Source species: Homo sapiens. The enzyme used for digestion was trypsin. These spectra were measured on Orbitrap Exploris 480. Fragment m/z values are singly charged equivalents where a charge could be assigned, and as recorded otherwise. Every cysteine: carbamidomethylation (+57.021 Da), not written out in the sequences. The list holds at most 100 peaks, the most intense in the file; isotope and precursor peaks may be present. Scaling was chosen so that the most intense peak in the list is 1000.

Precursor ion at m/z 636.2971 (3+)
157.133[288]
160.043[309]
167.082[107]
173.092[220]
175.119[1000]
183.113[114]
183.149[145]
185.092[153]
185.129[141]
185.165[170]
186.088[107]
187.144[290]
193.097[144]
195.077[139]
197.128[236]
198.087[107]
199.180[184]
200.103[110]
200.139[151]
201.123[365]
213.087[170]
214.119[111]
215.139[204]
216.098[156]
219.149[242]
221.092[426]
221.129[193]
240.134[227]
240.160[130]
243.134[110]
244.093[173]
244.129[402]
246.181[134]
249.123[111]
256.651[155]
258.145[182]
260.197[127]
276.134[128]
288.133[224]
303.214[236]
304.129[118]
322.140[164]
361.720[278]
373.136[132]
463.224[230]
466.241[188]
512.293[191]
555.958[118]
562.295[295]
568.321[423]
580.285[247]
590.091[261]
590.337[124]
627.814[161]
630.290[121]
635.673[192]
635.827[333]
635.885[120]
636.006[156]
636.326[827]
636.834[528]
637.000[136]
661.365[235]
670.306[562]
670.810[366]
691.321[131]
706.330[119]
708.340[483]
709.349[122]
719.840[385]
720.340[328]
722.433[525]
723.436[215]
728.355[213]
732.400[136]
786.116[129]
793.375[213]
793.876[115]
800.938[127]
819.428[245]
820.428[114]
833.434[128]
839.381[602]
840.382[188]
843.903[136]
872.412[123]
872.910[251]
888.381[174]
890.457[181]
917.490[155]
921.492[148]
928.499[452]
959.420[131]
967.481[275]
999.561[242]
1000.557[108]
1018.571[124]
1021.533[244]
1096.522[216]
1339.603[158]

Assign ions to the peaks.
175.119	y1
466.241	y4
580.285	y5
708.340	y6
839.381	y7
967.481	y8
1096.522	y9
1339.603	y11
670.306	y11^2
719.840	y12^2
793.375	y13^2
843.903	y14^2
872.412	y15^2
221.092	b2
322.140	b3
691.321	y6-NH3
304.129	b3-H2O
193.097	a2
630.290	prec-H2O^3
373.136	NEE internal
670.810	y11^2+i
709.349	y6+i
720.340	y12^2+i
793.876	y13^2+i
840.382	y7+i
872.910	y15^2+i

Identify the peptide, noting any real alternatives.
{"YGTFVNEEKMQNGFSR": "99%"}

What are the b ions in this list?
b2 and b3.

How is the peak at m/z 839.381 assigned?
Identity of m/z 839.381: y7 - the last 7 residues (MQNGFSR), charge 1+.

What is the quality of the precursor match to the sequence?
Error +0.8 ppm vs. calculated m/z 636.2966.

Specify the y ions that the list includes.
y1, y4, y5, y6, y7, y8, y9, y11, y12, y13, y14 and y15.